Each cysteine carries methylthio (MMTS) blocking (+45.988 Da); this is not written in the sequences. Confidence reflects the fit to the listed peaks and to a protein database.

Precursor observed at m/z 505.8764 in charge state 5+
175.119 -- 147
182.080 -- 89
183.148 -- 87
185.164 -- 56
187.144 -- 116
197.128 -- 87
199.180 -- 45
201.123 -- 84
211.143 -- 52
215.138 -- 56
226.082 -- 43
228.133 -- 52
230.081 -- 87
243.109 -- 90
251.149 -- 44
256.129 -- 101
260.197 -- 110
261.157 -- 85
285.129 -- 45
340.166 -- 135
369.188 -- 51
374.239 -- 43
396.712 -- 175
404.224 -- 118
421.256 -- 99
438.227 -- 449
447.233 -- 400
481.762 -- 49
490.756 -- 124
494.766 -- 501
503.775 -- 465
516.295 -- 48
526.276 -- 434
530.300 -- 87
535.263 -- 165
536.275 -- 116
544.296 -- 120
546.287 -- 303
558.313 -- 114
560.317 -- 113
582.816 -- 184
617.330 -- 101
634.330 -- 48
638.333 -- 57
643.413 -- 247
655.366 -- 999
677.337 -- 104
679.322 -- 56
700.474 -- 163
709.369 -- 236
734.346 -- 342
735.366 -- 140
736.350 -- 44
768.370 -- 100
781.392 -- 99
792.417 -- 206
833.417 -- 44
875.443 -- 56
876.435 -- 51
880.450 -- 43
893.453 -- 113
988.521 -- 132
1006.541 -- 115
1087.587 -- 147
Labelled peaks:
655.37  y5
494.77  b8-H2O++
503.78  b8++
438.23  b7-H2O++
526.28  y9++
447.23  b7++
792.42  b6
582.82  y10++
396.71  b6++
175.12  y1
340.17  b5++
988.52  b8-H2O
490.76  y8++
404.22  y3-NH3
187.14  int. IT-CO
1006.54  b8
558.31  y4
560.32  b9++
893.45  b7
617.33  b10++
421.26  y3
243.11  int. NQ
197.13  int. IT-H2O
638.33  y5-NH3
215.14  int. IT
875.44  b7-H2O
679.32  b5
228.13  int. LN
876.44  b7-NH3
Peptide candidates:
* HREQQITLLNQLASTHPHFVR [near certain]
PTMs: none | Precursor mass error: +1.8 ppm | Matched intensity: 61% | Bond coverage: 13 of 20 | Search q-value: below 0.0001 | Source protein: Myosin-1 (MYO1, P08964) | Residues whose order the peaks leave open: H1-Q5, S14-H16, F19-V20

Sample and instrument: Species: Saccharomyces cerevisiae. Recorded for this sample: material: whole cell lysate, affinity pulldown eluate; medium: YPD; time: mid-exponential phase. Digest: trypsin. Spectra from Q Exactive.